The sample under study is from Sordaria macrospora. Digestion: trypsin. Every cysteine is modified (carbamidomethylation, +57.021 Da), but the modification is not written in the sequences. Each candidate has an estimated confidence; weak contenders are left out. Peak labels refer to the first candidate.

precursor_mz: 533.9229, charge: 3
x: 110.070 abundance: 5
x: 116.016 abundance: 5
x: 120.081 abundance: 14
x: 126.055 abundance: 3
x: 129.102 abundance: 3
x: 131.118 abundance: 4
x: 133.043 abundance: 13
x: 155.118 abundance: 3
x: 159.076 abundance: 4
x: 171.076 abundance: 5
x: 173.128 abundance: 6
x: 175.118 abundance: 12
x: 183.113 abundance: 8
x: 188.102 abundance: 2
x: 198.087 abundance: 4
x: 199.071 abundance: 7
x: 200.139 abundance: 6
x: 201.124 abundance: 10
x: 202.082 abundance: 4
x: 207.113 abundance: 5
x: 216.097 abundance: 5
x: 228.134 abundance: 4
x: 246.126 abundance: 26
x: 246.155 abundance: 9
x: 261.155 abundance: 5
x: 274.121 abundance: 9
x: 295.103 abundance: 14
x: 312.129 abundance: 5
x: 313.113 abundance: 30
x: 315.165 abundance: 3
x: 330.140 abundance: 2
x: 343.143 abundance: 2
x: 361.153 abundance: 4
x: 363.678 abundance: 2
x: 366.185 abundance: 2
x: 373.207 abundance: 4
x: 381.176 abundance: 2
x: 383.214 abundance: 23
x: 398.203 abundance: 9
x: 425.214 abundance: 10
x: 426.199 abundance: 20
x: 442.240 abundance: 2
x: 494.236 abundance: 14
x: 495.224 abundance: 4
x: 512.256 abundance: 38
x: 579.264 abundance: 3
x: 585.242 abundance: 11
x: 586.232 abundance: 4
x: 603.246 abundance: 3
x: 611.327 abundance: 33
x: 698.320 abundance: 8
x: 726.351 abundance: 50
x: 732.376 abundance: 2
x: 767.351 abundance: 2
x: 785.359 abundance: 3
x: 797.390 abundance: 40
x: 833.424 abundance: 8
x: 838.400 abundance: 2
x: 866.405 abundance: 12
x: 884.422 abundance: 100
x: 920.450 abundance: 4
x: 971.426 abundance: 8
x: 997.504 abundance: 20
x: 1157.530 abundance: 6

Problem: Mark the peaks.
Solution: y1 175.12, y2 246.16, y3 383.21, y4 512.26, y5 611.33, y6 726.35, y6^2 363.68, y7 797.39, y8 884.42, y9 997.50, y10 1157.53, b2 216.10, b3 330.14, y3-NH3 366.19, y8-H2O 866.41, b2-H2O 198.09, b2-NH3 199.07, b3-H2O 312.13, b3-NH3 313.11, b4-H2O 425.21, b4-NH3 426.20, b5-H2O 585.24, b5-NH3 586.23, b6-H2O 698.32, b7-H2O 785.36, b9-H2O 971.43, a2 188.10, internal-SA 159.08, internal-LS-CO 173.13, internal-LS-H2O 183.11, internal-NL-CO 200.14, internal-LS 201.12, internal-SN 202.08, internal-NL 228.13, internal-LC-CO 246.13, internal-LC 274.12, internal-SNL 315.17, internal-CLS-H2O 343.14, internal-CLS 361.15, imm. H 110.07, imm. C(cam) 133.04

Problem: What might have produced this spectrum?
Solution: QSNLCLSADVEHAR, 0.99